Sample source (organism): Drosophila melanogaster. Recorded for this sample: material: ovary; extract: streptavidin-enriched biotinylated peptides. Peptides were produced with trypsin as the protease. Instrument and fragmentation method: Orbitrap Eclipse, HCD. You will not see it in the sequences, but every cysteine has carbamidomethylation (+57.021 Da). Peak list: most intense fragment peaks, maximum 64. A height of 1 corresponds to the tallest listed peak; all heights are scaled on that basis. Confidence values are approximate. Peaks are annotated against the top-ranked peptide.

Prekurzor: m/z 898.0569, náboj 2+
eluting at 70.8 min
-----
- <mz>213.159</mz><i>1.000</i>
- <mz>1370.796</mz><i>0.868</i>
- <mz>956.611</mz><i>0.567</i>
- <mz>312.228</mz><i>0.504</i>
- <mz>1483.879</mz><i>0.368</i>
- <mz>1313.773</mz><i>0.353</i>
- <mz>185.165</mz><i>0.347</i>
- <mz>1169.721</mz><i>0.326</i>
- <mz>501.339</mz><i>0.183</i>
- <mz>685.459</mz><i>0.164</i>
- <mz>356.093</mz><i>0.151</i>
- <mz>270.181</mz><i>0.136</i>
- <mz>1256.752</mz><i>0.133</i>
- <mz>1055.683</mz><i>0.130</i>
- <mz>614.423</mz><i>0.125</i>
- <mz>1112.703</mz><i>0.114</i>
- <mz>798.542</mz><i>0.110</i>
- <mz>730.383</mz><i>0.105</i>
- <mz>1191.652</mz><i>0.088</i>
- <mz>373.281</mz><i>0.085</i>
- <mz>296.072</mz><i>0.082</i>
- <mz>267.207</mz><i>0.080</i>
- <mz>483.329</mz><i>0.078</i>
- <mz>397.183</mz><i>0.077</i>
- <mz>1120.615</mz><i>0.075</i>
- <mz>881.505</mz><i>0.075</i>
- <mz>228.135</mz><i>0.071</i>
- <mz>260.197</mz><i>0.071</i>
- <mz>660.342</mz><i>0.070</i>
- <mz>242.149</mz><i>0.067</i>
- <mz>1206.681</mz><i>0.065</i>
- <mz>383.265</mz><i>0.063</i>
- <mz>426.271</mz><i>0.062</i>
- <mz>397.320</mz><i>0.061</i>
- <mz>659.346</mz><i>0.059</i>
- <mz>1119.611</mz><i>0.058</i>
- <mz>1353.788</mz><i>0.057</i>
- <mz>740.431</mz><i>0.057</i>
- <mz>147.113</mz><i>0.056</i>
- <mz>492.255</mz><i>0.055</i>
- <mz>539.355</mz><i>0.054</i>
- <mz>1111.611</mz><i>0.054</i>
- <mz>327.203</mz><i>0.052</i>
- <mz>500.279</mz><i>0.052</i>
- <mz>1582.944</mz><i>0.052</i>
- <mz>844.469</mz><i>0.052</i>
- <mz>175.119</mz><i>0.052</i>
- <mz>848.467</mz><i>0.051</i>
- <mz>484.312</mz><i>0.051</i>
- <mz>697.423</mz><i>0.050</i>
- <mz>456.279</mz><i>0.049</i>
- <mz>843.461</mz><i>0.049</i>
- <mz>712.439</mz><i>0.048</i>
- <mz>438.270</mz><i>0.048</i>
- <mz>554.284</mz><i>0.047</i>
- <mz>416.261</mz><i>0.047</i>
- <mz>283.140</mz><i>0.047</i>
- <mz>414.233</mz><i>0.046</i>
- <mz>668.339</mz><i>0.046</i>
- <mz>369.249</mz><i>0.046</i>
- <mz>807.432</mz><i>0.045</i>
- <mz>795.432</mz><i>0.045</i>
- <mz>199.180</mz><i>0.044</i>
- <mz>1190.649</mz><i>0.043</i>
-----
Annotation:
| m/z | ion |
|---|---|
| 147.113 | y1 +K |
| 260.197 | y2 +L |
| 373.281 | y3 +I |
| 501.339 | y4 +Q |
| 614.423 | y5 +I |
| 685.459 | y6 +A |
| 798.542 | y7 +L |
| 956.611 | y9 +GT |
| 1055.683 | y10 +V |
| 1112.703 | y11 +G |
| 1169.721 | y12 +G |
| 1256.752 | y13 +S |
| 1313.773 | y14 +G |
| 1370.796 | y15 +G |
| 1483.879 | y16 +L |
| 1582.944 | y17 +V |
| 213.159 | b2 +VL |
| 312.228 | b3 +V |
| 539.355 | b6 +LGG |
| 740.431 | b9 +SGG |
| 483.329 | y4-H2O |
| 484.312 | y4-NH3 |
| 185.165 | a2 |
| 712.439 | a9 |
| 228.135 | int. LGG |
| 242.149 | int. IQ |
| 270.181 | int. VLG |
| 327.203 | int. VLGG |
| 383.265 | int. LVLG |
| 426.271 | int. LAIQ |
Peptide call: VLVLGGSGGVGTLAIQILK, 99%
Modifications: none | Mass error: +0.8 ppm | Bond coverage: 16 of 18 | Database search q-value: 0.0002 | Taxon: Drosophila melanogaster | Neutral mass: 1794.099 Da
Looks chimeric with: FPGGKVPAFETAEGQYLSESNAIAYLLANEQLR, charge 4, m/z 896.71; its peaks: y1 175.119, y3 416.261, y5 659.346, y6 730.383, y9 1119.611, y10 1190.649